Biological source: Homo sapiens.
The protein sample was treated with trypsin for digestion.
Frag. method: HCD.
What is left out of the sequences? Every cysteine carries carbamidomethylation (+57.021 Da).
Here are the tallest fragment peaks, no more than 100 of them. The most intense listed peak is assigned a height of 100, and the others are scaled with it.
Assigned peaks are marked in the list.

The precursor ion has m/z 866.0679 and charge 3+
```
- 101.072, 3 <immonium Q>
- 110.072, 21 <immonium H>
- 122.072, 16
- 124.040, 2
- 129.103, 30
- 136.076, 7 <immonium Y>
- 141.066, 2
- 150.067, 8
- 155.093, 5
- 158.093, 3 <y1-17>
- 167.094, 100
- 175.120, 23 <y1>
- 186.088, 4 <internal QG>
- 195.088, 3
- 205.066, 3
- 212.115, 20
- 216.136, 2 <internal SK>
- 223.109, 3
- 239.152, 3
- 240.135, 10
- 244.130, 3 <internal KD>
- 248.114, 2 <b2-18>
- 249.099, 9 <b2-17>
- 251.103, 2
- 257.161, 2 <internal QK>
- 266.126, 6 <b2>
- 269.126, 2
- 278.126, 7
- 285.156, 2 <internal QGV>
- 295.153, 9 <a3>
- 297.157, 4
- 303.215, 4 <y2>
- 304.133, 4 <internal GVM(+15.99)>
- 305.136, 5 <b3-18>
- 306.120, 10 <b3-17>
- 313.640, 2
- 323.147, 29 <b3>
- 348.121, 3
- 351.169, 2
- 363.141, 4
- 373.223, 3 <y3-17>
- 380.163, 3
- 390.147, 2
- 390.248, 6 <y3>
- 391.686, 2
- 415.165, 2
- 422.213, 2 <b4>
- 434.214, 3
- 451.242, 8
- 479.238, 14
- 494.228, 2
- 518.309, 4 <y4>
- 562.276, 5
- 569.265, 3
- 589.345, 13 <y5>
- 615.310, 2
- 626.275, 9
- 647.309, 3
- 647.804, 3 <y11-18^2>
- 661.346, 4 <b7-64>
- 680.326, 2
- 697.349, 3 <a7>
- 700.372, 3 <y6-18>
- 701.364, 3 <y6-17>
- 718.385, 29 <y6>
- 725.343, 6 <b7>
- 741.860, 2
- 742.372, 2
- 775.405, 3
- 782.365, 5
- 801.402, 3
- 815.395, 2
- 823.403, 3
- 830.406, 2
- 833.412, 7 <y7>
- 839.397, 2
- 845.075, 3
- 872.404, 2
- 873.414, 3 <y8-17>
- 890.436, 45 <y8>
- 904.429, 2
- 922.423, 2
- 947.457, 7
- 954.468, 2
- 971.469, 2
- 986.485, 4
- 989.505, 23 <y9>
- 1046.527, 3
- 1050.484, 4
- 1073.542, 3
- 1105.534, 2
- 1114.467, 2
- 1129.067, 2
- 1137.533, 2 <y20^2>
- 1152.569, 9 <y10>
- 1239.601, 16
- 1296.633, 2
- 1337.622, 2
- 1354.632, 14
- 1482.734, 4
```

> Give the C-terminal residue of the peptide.
Arginine [R].

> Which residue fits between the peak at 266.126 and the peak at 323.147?
Peak-to-peak difference 57.021; matches glycine (G), residue mass 57.021.

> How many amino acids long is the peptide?
Residue count: 23.

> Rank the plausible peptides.
HQGVM(+15.99)VGMGQKDCYVGDEAQSKR
Est. probability: 85%